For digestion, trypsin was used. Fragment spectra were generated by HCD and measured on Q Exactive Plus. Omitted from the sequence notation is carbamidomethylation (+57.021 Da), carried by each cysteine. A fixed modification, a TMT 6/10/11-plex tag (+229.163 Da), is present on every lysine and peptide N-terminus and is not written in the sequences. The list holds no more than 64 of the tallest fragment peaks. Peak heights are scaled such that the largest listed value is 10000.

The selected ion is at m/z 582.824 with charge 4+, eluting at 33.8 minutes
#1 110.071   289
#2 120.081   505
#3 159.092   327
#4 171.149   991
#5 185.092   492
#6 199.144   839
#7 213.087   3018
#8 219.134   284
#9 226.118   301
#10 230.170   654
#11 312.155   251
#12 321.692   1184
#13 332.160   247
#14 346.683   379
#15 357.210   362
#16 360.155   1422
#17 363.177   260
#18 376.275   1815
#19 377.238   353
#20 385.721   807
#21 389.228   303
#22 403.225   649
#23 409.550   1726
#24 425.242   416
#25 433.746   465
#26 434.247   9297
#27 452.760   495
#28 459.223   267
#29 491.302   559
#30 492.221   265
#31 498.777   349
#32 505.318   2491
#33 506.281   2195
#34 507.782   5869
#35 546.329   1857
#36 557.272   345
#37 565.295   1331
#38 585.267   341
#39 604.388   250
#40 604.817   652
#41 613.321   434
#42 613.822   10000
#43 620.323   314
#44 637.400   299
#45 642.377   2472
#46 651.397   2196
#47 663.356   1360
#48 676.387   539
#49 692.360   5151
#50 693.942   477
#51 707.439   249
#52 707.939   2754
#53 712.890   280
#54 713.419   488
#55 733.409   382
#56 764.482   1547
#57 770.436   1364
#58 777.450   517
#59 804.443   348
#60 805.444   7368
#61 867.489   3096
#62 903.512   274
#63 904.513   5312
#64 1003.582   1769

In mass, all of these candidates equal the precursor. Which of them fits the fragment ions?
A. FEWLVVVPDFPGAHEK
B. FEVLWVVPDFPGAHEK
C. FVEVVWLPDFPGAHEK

A, sequence FEWLVVVPDFPGAHEK. The matched b and y ions number 22 for A, 20 for B and 15 for C.

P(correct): 0.99
Assigned peaks:
376.28: y1
505.32: y2
642.38: y3
321.69: y3(2+)
713.42: y4
357.21: y4(2+)
770.44: y5
385.72: y5(2+)
867.49: y6
434.25: y6(2+)
507.78: y7(2+)
565.30: y8(2+)
613.82: y9(2+)
409.55: y9(3+)
663.36: y10(2+)
712.89: y11(2+)
377.24: b1
506.28: b2
692.36: b3
805.44: b4
904.51: b5
1003.58: b6
425.24: y6-H2O(2+)
498.78: y7-H2O(2+)
604.82: y9-H2O(2+)
777.45: a4
171.15: internal-VV-CO
185.09: internal-PD-CO
199.14: internal-VV
213.09: internal-PD
226.12: internal-PGA
312.16: internal-VPD
360.16: internal-PDF
363.18: internal-PGAH
459.22: internal-VPDF
492.22: internal-PGAHE
585.27: internal-PDFPGA
110.07: imm H
120.08: imm F
159.09: imm W
230.17: whole tag